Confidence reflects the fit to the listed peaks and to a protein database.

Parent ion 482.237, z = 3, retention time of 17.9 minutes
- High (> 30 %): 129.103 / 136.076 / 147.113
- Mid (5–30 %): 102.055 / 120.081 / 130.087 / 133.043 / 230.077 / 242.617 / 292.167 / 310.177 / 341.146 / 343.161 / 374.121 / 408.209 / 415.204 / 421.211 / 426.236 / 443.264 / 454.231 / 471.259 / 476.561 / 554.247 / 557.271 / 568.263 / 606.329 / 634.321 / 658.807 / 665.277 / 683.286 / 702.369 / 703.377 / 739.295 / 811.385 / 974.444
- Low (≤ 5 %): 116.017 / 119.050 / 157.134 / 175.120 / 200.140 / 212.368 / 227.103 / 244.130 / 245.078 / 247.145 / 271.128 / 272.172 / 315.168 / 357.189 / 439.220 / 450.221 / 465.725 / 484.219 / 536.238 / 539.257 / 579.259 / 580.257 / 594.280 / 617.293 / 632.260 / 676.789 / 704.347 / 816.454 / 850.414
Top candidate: KDNIYKEDEYK [confident]
Monoisotopic mass: 1443.6882 Da
Share of listed intensity explained: 72%
Backbone bonds with an ion: 9 of 10
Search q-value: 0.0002
Protein match: Uncharacterized protein (CD630_14630, Q18BY4)
Order not shown by the fragments: N3-I4
Peak annotations: y1 147.11, y2 310.18, y3 439.22, y4 554.25, y5 683.29, y6 811.39, y7 974.44, y10^2 658.81, b2 244.13, b4 471.26, b5 634.32, b9^2 568.26, y1-H2O 129.10, y1-NH3 130.09, y2-H2O 292.17, y3-H2O 421.21, y4-H2O 536.24, y5-H2O 665.28, b2-NH3 227.10, b3-NH3 341.15, b4-NH3 454.23, b5-NH3 617.29, a4 443.26, a5 606.33, prec-NH3^3 476.56, DN internal 230.08, ED internal 245.08, DNI internal 343.16, EDE internal 374.12, immonium E 102.06, immonium Y 136.08

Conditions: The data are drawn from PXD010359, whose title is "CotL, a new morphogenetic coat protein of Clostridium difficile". Source species: Clostridioides difficile 630. Sample conditions: strain: 630; material: spores; extract: total spore proteins, urea 8 M. Proteolysis was carried out with trypsin. Instrument used: Q Exactive HF. Fragmentation used: HCD.